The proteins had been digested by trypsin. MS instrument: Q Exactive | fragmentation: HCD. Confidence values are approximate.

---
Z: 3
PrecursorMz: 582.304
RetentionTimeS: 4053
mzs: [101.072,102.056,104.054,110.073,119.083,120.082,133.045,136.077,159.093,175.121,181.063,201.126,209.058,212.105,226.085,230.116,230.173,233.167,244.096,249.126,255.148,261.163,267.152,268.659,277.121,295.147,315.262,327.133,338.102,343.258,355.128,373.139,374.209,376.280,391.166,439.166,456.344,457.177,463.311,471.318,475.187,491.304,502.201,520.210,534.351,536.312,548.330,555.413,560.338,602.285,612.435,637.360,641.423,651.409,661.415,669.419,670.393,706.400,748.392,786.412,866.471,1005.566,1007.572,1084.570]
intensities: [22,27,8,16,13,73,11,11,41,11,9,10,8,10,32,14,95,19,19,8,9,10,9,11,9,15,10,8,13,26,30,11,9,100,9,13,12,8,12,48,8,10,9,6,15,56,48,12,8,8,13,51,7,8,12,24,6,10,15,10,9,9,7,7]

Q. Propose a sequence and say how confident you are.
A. ENEFFIVTQTC[Carbamidomethyl]K[TMT6plex]
Reliability: 99%

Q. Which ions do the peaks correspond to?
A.
101.072	imm Q
102.056	a_1
120.082	imm F
133.045	imm C(cam)
226.085	b_2-H2O
230.173	whole tag
244.096	b_2
268.659	y_2++
355.128	b_3-H2O
373.139	b_3
374.209	y_4-H2O++
376.280	y_1
391.166	int(NEF)
502.201	b_4-H2O
520.210	b_4
536.312	y_2
637.360	y_3
748.392	y_4-NH3
866.471	y_5